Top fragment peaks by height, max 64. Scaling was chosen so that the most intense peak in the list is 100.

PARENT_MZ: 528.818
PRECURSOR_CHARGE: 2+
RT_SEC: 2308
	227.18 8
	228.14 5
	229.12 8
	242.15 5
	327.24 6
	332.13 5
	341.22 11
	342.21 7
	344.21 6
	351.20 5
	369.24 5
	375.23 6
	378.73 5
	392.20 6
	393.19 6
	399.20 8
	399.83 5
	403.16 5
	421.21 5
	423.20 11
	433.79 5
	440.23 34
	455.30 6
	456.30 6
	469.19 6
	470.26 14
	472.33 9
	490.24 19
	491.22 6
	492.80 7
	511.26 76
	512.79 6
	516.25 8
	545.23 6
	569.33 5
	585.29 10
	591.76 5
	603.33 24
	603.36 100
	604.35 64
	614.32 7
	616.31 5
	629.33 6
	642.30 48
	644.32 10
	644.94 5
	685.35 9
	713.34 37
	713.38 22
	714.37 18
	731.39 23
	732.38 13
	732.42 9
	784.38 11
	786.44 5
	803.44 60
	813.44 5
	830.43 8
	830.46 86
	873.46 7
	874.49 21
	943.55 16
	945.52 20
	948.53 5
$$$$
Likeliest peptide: LLVQIDLDK
Confidence in the match: 99%
Lower-ranked matches: -
Mods: none | Chemical formula: C48H85N11O15 | Theoretical neutral mass: 1055.6227 Da | Intensity explained: 25% | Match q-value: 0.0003 | Protein match: Cation/multidrug efflux pump, AcrB family (acrB3, A0A0H3C7I8) | Position in protein: 714-722 | Organism: Caulobacter vibrioides | Observed mass: 1055.621 Da
Identified fragments: 830.46 y7, 603.33 y5, 731.39 y6, 713.38 y6-H2O, 490.24 y4, 714.37 y6-NH3, 943.55 y8, 470.26 int. QIDL, 341.22 int. LVQ, 227.18 b2, 375.23 y3, 813.44 y7-NH3
Apparently also in the isolation window: RAPDAMAAAEMALIR (3+), giving 440.23 b4, 472.33 y4, 511.26 b5, 603.36 y5, 642.30 b6, 713.34 b7, 784.38 b8, 803.44 y7, 874.49 y8, 945.52 y9

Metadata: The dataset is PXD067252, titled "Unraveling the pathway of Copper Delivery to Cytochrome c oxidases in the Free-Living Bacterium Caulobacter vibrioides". The sample derives from Caulobacter vibrioides NA1000. Proteins were proteolysed with trypsin. MS instrument: timsTOF Pro.